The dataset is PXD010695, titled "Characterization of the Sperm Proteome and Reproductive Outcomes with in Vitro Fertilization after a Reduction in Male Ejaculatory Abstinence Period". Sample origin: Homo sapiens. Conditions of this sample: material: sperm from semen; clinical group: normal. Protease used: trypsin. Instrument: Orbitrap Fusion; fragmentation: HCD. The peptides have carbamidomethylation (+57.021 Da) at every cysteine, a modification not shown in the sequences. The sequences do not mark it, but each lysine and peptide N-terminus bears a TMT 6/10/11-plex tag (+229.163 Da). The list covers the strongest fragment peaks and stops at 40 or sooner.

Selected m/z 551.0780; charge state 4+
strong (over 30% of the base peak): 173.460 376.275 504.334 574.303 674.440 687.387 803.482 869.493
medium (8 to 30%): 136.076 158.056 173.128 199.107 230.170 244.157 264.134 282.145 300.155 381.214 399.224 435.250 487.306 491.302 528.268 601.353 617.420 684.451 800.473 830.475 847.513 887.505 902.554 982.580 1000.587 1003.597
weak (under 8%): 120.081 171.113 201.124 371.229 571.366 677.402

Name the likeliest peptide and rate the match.
SAADLISLPTTVEGLQK
How sure: almost certain, 99%

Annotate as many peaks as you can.
* 171.113 = int. GL
* 173.128 = int. IS-CO
* 199.107 = int. PT
* 201.124 = int. IS
* 230.170 = whole tag
* 244.157 = y2-NH3^2
* 300.155 = int. ADL
* 376.275 = y1
* 399.224 = int. SLPT
* 487.306 = y2-NH3
* 504.334 = y2
* 528.268 = int. PTTVE
* 574.303 = b4
* 601.353 = y9^2
* 617.420 = y3
* 674.440 = y4
* 687.387 = b5
* 800.473 = b6
* 803.482 = y5
* 869.493 = b7-H2O
* 887.505 = b7
* 902.554 = y6
* 982.580 = b8-H2O
* 1000.587 = b8
* 1003.597 = y7

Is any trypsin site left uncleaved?
There are none.